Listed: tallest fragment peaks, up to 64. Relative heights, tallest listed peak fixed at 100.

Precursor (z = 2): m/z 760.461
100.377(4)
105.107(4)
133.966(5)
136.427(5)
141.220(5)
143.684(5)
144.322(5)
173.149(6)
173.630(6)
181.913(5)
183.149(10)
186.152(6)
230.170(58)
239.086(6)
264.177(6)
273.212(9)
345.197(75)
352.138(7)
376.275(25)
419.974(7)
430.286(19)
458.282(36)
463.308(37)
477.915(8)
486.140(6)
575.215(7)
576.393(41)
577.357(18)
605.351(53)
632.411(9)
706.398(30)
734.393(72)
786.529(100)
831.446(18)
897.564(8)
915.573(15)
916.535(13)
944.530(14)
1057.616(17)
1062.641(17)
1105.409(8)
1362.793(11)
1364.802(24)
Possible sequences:
- (+229.16)-DLFEPILSK(+229.16) [0.99]
Mods: a TMT 6/10/11-plex tag on the N-terminus and a TMT 6/10/11-plex tag on K9
Calculated mass: 1518.9063 Da
Explained intensity: 79%
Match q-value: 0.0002
Matched peaks:
230.170	tag ion
345.197	b1
376.275	y1
430.286	a2
458.282	b2
463.308	y2
576.393	y3
577.357	a3
605.351	b3
706.398	a4
734.393	b4
786.529	y5
831.446	b5
897.564	y6-H2O
915.573	y6
916.535	a6
944.530	b6
1057.616	b7
1062.641	y7

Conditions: Organism: Canis lupus familiaris. Sample conditions: strain: MDCK-II. Protease used: trypsin. Spectrometer: Orbitrap Fusion Lumos.